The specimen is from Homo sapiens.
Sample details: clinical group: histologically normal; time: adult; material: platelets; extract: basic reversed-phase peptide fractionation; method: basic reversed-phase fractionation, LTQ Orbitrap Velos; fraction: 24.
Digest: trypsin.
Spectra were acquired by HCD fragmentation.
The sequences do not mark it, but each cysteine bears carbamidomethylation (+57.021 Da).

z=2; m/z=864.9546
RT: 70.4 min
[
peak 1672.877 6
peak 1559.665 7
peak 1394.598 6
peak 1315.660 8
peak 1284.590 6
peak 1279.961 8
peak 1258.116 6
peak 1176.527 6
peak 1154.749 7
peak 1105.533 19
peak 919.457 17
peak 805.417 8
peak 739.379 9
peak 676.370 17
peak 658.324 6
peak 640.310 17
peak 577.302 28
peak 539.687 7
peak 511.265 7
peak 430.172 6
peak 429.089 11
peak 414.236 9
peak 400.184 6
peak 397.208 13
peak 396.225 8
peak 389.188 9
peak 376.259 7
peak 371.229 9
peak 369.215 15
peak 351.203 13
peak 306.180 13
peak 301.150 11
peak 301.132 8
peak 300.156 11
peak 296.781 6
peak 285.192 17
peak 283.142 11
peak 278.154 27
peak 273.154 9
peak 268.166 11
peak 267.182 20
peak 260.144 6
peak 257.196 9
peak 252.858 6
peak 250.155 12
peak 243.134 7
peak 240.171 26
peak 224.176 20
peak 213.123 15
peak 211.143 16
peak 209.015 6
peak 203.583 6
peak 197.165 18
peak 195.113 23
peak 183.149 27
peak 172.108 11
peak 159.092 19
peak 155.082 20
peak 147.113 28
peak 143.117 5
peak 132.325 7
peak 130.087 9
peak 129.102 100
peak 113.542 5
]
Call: (carb)-KLEPIWNEVGLEMK - 99%
Modified residues: carbamylation on the N-terminus
Explained intensity: 52%
Bond coverage: 10 of 13
Assignments: y1-H2O (129.102), y1-NH3 (130.087), y1 (147.113), imm. W (159.092), b1 (172.108), a2 (257.196), y2-H2O (260.144), b2-H2O (267.182), b2-NH3 (268.166), y2 (278.154), b2 (285.192), internal GLE (300.156), y3-H2O (389.188), b3-H2O (396.225), b3-NH3 (397.208), internal NEVG (400.184), b3 (414.236), internal WNE (430.172), internal PIWN (511.265), y5 (577.302), internal PIWNE (640.310), y6 (676.370), internal PIWNEV (739.379), y7 (805.417), y8 (919.457), y9 (1105.533)